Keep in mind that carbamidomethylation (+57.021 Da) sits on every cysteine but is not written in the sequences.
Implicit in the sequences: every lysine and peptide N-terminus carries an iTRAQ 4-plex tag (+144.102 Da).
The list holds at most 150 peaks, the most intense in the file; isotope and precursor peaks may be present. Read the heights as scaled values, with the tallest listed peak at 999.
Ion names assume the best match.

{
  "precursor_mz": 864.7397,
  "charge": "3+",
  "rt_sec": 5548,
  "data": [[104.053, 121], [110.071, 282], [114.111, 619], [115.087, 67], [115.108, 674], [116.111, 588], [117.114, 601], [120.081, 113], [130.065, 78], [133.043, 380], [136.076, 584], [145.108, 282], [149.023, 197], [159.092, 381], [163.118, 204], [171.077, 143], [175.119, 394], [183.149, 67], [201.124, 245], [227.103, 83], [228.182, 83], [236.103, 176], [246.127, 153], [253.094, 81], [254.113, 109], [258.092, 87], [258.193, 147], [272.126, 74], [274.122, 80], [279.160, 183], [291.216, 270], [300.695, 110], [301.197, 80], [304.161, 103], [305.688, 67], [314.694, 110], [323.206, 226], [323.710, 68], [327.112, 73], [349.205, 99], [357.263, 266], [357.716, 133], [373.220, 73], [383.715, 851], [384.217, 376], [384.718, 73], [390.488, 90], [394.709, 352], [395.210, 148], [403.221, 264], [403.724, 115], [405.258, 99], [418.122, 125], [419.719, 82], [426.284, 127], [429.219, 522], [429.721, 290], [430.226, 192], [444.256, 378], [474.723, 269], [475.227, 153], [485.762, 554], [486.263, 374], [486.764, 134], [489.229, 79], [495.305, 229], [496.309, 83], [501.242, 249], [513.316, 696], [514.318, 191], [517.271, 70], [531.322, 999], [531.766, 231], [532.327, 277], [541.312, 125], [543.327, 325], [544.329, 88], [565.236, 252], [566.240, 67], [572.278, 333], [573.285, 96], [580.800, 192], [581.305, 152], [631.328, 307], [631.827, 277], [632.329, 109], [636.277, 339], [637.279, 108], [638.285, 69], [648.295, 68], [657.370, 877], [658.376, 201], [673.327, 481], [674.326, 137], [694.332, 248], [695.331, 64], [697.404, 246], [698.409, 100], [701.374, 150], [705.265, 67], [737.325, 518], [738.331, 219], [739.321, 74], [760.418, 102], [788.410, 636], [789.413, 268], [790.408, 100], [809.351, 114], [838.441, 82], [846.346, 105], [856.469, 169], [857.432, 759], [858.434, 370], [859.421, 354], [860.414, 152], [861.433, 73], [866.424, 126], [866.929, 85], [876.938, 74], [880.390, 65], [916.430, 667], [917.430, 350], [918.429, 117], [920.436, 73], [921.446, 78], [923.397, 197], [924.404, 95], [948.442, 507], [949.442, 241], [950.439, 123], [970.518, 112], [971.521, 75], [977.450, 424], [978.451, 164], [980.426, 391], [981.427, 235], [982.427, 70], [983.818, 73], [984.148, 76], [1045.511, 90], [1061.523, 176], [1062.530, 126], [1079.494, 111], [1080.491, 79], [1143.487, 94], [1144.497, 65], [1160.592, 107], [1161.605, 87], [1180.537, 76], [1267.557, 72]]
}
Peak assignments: 104.053 imm M; 114.111 tag reporter; 115.108 tag reporter; 116.111 tag reporter; 117.114 tag reporter; 133.043 imm C(cam); 136.076 imm Y; 145.108 intact tag; 159.092 imm W; 175.119 y1; 254.113 internal SSP-H2O; 258.193 b1; 272.126 internal SSP; 304.161 y2; 357.263 b2; 418.122 internal PCC; 426.284 b3-H2O; 501.242 y4-CH4SO; 513.316 b4-H2O; 514.318 b4-H2O+i; 531.322 b4; 532.327 b4+i; 565.236 y4; 566.240 y4+i; 572.278 y5-CH4SO; 573.285 y5-CH4SO+i; 636.277 y5; 637.279 y5+i; 638.285 y5+2i; 673.327 y6-CH4SO; 674.326 y6-CH4SO+i; 737.325 y6; 738.331 y6+i; 760.418 a6; 788.410 b6; 789.413 b6+i; 916.430 y8-CH4SO; 917.430 y8-CH4SO+i; 918.429 y8-CH4SO+2i; 923.397 y7; 924.404 y7+i; 948.442 b7; 949.442 b7+i; 950.439 b7+2i; 980.426 y8; 981.427 y8+i; 982.427 y8+2i; 1061.523 b8; 1062.530 b8+i; 1079.494 y9-CH4SO; 1080.491 y9-CH4SO+i; 1143.487 y9; 1144.497 y9+i; 1160.592 b9; 1161.605 b9+i; 1180.537 y10-CH4SO
Call: LVSSPCCIVTSTYGWTANM[Oxidation]ER
Probability correct: 0.99
Mods: oxidation on M19 | Chemical formula: C107[13C]3H174N29[15N]O36S3 | Precursor error: +1.3 ppm | Share of listed intensity explained: 47% | Backbone bonds with an ion: 15 of 20 | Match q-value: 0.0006 | From protein: Heat shock protein HSP 90-beta (HSP90AB1, P08238)

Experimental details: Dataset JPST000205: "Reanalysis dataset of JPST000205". organism=Homo sapiens. The sample: strain: HCT116; material: cells; health: colorectal cancer; itraq mix: metastatic clone (116, 117) vs non-metastatic parent clone (114, 115). The digest was prepared with trypsin. MS used: LTQ Orbitrap Velos.